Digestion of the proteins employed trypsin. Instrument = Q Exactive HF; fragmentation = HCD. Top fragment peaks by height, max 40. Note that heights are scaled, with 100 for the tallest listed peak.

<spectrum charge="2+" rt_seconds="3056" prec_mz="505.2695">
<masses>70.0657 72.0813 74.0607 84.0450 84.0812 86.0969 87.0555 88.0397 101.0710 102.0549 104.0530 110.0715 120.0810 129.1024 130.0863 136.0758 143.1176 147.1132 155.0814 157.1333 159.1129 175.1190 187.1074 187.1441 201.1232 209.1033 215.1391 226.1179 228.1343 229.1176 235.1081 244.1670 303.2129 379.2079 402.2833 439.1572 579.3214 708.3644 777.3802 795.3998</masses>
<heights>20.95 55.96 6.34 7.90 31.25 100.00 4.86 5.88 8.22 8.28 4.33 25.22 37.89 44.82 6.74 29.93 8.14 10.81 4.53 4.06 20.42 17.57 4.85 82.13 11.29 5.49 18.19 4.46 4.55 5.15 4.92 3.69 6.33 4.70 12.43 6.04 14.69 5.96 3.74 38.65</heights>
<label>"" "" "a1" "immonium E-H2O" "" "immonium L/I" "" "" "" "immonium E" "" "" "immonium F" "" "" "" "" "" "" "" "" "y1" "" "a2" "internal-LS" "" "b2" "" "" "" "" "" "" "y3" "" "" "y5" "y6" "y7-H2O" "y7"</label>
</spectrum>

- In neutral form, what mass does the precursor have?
  1008.524 Da, found by subtracting 1.00728 from the m/z and multiplying the difference by 2.

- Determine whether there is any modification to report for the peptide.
  None to report.

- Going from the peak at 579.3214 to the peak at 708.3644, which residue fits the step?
  The peaks are 129.0430 apart, matching glutamate (E) with residue mass 129.0426.

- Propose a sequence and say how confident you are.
  TLSESIFGR [99%]

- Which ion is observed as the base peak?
  At m/z 86.0969 the ion is immonium L/I, which denotes the immonium ion of leucine or isoleucine.

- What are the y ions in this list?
  y1, y3, y5, y6 and y7.